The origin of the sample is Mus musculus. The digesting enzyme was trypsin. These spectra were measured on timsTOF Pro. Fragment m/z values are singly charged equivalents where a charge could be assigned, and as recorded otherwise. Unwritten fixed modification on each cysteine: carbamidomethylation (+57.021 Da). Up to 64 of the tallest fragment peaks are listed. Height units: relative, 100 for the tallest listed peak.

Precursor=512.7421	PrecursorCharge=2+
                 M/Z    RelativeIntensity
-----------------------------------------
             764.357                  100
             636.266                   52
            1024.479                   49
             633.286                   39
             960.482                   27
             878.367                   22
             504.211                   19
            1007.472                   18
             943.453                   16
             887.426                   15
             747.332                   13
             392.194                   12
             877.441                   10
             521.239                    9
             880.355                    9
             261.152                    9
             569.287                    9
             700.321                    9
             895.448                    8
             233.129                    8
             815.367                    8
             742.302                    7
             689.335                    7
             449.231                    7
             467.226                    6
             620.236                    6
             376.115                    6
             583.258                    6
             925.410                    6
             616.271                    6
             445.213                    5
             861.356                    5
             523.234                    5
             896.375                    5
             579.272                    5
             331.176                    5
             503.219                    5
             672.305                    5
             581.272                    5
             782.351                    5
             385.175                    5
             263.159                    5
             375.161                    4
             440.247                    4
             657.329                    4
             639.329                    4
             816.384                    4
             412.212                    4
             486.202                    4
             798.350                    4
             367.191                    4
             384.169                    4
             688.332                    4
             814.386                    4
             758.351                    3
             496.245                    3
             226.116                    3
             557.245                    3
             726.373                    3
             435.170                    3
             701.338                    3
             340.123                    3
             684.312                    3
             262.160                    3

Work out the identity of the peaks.
y2: 261.152
y3: 392.194
y4: 521.239
y5: 636.266
y6: 764.357
y7: 877.441
b5: 633.286
b7: 878.367
y3-NH3: 375.161
y4-H2O: 503.219
y4-NH3: 504.211
y6-NH3: 747.332
b4-CH4SO: 440.247
b5-CH4SO: 569.287
b5-NH3: 616.271
b7-NH3: 861.356
a2: 233.129
precursor: 1024.479
int. DEM: 376.115

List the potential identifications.
M(+15.99)LKDEMNK
Match probability: 99%

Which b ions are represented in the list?
b5 and b7.

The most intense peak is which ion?
m/z 764.357 = y6; the last 6 residues (KDEMNK), charge 1+.

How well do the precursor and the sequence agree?
Taking 512.7437 as the calculated m/z, the error equals -3.2 ppm.

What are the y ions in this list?
y2, y3, y4, y5, y6 and y7.